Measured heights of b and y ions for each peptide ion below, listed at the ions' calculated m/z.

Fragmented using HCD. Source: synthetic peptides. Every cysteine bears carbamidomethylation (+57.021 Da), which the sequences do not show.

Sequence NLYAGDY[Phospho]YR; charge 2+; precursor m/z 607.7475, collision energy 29
175.119	4	y1
228.134	43	b2
391.198	37	b3
412.652	1	y6 2+
462.235	3	b4
494.184	6	y7 2+
581.212	21	y3
696.239	8	y4
753.260	71	y5
824.297	98	y6
987.361	100	y7
1100.445	1	y8

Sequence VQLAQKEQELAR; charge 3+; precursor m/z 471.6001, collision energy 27
175.119	3	y1
228.134	29	b2
246.156	3	y2
341.218	4	b3
359.240	4	y3
437.243	8	y7 2+
488.283	5	y4
501.272	8	y8 2+
536.791	32	y9 2+
584.322	3	b10 2+
593.333	100	y10 2+
616.341	7	y5
657.362	10	y11 2+
745.384	11	y6
873.479	10	y7
1001.537	2	y8

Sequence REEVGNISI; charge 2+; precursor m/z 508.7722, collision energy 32
132.102	18	y1
219.134	40	y2
286.151	2	b2
343.167	2	b6 2+
399.709	2	b7 2+
415.194	7	b3
443.225	5	b8 2+
514.262	12	b4
571.283	12	b5
685.326	100	b6
798.410	29	b7
885.442	12	b8

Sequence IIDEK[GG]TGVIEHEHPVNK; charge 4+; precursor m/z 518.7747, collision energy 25
147.113	4	y1
227.175	18	b2
229.142	2	y4 2+
261.156	5	y2
342.202	2	b3
357.195	2	b5 2+
368.193	4	y9 3+
401.216	1	y10 3+
407.719	2	b6 2+
420.223	3	y11 3+
430.722	6	y7 2+
436.230	1	b7 2+
453.905	2	y12 3+
457.277	6	y4
471.245	2	b4
485.764	1	b8 2+
495.244	7	y8 2+
534.618	8	y13 3+
539.274	2	b13 3+
551.786	21	y9 2+
571.625	7	b14 3+
577.632	7	y14 3+
594.336	2	y5
601.320	10	y10 2+
604.648	2	b15 3+
615.974	100	y15 3+
629.831	38	y11 2+
653.669	54	y16 3+
675.357	2	b11 2+
680.354	31	y12 2+
713.383	2	b5
723.378	2	y6
801.423	10	y13 2+
814.430	2	b6
860.437	3	y7
865.945	3	y14 2+
871.452	2	b7
923.458	3	y15 2+
970.520	1	b8
989.480	1	y8

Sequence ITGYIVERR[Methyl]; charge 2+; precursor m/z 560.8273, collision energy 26
189.135	61	y1
215.139	28	b2
345.236	100	y2
435.224	27	b4
453.761	29	y7 2+
504.285	52	y8 2+
548.308	5	b5
573.347	7	y4
686.431	15	y5
776.419	23	b7
906.516	25	y7
932.520	42	b8

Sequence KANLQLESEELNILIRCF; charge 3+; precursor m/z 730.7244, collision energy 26
166.086	16	y1
200.139	8	b2
326.117	25	y2
354.697	4	y5 2+
411.239	4	y6 2+
427.266	6	b4
468.260	4	y7 2+
482.218	71	y3
507.267	4	b9 2+
524.802	4	y8 2+
555.325	10	b5
571.788	25	b10 2+
595.302	71	y4
628.330	20	b11 2+
668.409	10	b6
685.352	55	b12 2+
708.386	100	y5
741.894	59	b13 2+
797.452	14	b7
798.436	20	b14 2+
821.470	24	y6
854.978	4	b15 2+
884.484	6	b8
933.028	31	b16 2+
935.513	33	y7
1013.044	6	b17 2+
1013.526	18	b9
1048.597	4	y8
1142.569	27	b10
1255.653	8	b11
1369.696	6	b12

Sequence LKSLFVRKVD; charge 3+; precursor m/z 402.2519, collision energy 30
134.045	11	y1
233.113	5	y2
242.186	6	b2
308.692	1	y5 2+
329.218	3	b3
361.208	4	y3
382.227	30	y6 2+
438.769	16	y7 2+
482.285	100	y8 2+
486.821	2	b8 2+
517.309	12	y4
536.355	1	b9 2+
546.332	61	y9 2+
616.378	25	y5
763.446	65	y6
876.530	15	y7
963.562	25	y8

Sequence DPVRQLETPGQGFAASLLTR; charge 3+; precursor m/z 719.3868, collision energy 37
175.119	27	y1
213.087	9	b2
276.167	10	y2
298.661	3	b5 2+
312.155	5	b3
355.203	3	b6 2+
389.251	14	y3
419.725	4	b7 2+
468.257	12	b4
502.335	11	y4
547.285	5	b10 2+
589.367	45	y5
596.315	12	b5
609.336	9	y12 2+
611.315	2	b11 2+
639.826	5	b12 2+
659.859	1	y13 2+
660.404	73	y6
709.399	20	b6
731.441	100	y7
838.442	55	b7
878.509	36	y8
923.003	1	y17 2+
935.531	98	y9
939.489	54	b8
1063.589	11	y10
1093.564	10	b10
1120.611	29	y11
1217.664	20	y12
1221.622	3	b11
1278.644	8	b12
1318.711	2	y13

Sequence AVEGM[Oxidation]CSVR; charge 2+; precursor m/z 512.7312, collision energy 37
171.113	100	b2
175.119	60	y1
274.187	27	y2
334.646	4	y5 2+
361.219	51	y3
504.212	9	b5
521.250	80	y4
668.285	9	y5
725.307	62	y6
854.349	80	y7

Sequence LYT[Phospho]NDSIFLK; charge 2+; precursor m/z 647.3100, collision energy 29
147.113	75	y1
260.197	65	y2
277.155	88	b2
407.265	100	y3
458.169	30	b3
520.349	16	y4
590.768	21	y9 2+
607.381	58	y5
687.239	11	b5
722.408	56	y6
836.451	97	y7
1017.465	75	y8
1180.529	29	y9

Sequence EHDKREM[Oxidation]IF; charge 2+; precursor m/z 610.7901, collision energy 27
166.086	8	y1
267.109	55	b2
279.170	11	y2
382.136	32	b3
471.709	24	b7 2+
477.739	3	y7 2+
510.231	5	b4
528.251	100	b8 2+
546.269	71	y8 2+
666.332	5	b5
711.349	13	y5
839.444	47	y6
942.410	8	b7
954.471	76	y7